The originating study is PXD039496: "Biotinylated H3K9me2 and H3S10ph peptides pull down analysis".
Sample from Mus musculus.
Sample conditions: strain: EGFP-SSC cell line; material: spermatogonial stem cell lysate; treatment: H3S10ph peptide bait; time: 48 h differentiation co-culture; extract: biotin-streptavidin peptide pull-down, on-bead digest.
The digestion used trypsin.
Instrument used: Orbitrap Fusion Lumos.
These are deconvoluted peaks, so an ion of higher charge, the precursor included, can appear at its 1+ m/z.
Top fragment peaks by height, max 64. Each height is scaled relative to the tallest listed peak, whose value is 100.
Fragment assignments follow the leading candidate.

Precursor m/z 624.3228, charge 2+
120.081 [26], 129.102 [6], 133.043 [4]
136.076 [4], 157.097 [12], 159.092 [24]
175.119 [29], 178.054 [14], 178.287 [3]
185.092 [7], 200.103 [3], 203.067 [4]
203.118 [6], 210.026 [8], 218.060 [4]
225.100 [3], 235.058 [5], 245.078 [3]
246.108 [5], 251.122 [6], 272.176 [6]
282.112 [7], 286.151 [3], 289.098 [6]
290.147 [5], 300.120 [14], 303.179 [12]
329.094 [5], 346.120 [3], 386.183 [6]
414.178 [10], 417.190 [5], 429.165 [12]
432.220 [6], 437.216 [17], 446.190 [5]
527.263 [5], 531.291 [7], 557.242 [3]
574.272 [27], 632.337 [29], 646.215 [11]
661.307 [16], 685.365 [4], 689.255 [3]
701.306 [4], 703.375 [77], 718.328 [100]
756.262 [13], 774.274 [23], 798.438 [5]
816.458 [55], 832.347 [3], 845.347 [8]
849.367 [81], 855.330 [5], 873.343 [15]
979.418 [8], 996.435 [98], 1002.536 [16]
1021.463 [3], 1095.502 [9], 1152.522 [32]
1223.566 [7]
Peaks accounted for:
175.119: y1
303.179: y2
432.220: y3
531.291: y4
632.337: y5
703.375: y6
816.458: y7
1002.536: y8
246.108: b3
286.151: y2-17
685.365: y6-18
414.178: b4-18
527.263: b5-18
159.092: imm(W)
Leading candidate: SGTWLATVEQR - 0.99
Modifications: none | Theoretical neutral mass: 1246.6306 Da | Precursor mass error: +0.4 ppm | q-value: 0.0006 | Observed mass: 1246.631 Da | Peptide ends: one end was not made by the enzyme | Residues whose order the peaks leave open: S1-T3